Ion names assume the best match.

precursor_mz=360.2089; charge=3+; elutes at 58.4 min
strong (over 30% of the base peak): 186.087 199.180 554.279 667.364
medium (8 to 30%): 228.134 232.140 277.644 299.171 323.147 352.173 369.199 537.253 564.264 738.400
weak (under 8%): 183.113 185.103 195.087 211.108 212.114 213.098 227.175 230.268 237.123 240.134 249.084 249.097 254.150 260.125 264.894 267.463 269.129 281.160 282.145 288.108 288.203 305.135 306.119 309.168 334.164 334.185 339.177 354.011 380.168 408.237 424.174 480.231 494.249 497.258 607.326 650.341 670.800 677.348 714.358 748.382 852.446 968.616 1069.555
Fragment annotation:
232.140 → y2 +GR
369.199 → y3 +H
185.103 → y3 2+
497.258 → y4 +Q
554.279 → y5 +G
277.644 → y5 2+
667.364 → y6 +I
334.185 → y6 2+
738.400 → y7 +A
852.446 → y8 +N
227.175 → b2 +LI
352.173 → y3-NH3
480.231 → y4-NH3
537.253 → y5-NH3
269.129 → y5-NH3 2+
650.341 → y6-NH3
199.180 → a2
186.087 → int. NA
195.087 → int. HG
228.134 → int. IN
299.171 → int. INA
323.147 → int. GQH
380.168 → int. GQHG
Peptide: LINAIGQHGR (99%)
PTMs: none
Calculated mass: 1077.6043 Da
Mass error: +0.5 ppm
Share of listed intensity explained: 74%
Protein: Fructose-1,6-bisphosphatase class 1 (fbp, Q8KFG8)
Residues: 76-85
Taxon: Chlorobaculum tepidum

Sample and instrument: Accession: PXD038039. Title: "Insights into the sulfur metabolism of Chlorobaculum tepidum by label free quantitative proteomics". The sample material stems from Chlorobaculum tepidum TLS. Protein digestion was performed with trypsin. For these spectra the fragmentation method was HCD.